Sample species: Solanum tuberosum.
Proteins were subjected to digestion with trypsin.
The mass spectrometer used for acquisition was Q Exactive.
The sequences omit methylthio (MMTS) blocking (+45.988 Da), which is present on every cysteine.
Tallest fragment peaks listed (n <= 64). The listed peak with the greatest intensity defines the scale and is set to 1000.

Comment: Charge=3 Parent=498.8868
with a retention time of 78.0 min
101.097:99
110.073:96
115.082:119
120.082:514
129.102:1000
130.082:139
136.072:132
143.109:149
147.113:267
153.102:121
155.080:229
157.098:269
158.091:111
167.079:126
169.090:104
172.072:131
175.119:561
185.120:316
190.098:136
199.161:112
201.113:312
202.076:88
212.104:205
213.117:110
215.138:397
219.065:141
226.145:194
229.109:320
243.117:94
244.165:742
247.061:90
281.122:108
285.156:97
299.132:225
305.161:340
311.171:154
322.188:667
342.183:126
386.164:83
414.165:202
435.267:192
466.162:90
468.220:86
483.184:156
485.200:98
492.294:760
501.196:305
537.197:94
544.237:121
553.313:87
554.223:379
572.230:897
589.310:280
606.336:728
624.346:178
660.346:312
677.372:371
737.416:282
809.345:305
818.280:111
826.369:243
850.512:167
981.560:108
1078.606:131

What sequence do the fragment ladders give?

The uncharged mass of the precursor at m/z 498.8868 (3+) is 1493.639 Da.

y series from the C-terminal end, starting value H2O + H+ (19.018):
y1 175.119: +156.101 = R
y2 322.188: +147.069 = F
y3 435.267: +113.079 = L/I
y4 492.294: +57.027 = G
y5 606.336: +114.042 = N
y6 677.372: +71.036 = A
y7 826.369: +148.997 = C(+45.99)
Step from the final y ion to the whole peptide (MH+): 668.28 = an unresolved gap

From a start of one proton (1.007), the b ions read from the N-terminal end:
b ion 299.132: +298.125 = an unresolved gap
b ion 386.164: +87.032 = S
b ion 501.196: +115.032 = D
b ion 572.230: +71.034 = A
b ion 818.280: +246.050 = a gap that fits C(+45.99) + P, or D + M (order open)

The complement of y 826.369 lies 97.05 from b 572.230: P

Result: [gap 298.125]SDAPCANGLFR, incomplete where a mass is shown. I and L are not distinguished.

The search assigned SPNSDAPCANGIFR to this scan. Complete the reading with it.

298.125 Da is SPN, whose residues add up to 298.128.
Calculated mass 1493.639 Da; observed 1493.639 Da.

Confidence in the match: 0.99
Interpreted peaks: 175.119 y1, 322.188 y2, 435.267 y3, 492.294 y4, 606.336 y5, 677.372 y6, 826.369 y7, 299.132 b3, 386.164 b4, 501.196 b5, 572.230 b6, 818.280 b8, 158.091 y1-17, 305.161 y2-17, 589.310 y5-17, 660.346 y6-17, 809.345 y7-17, 167.079 b2-18, 281.122 b3-18, 483.184 b5-18, 554.223 b6-18, 157.098 a2, 544.237 a6, 172.072 NG internal, 212.104 PN internal, 285.156 NGI internal, 414.165 PNSD internal, 485.200 PNSDA internal, 120.082 imm. F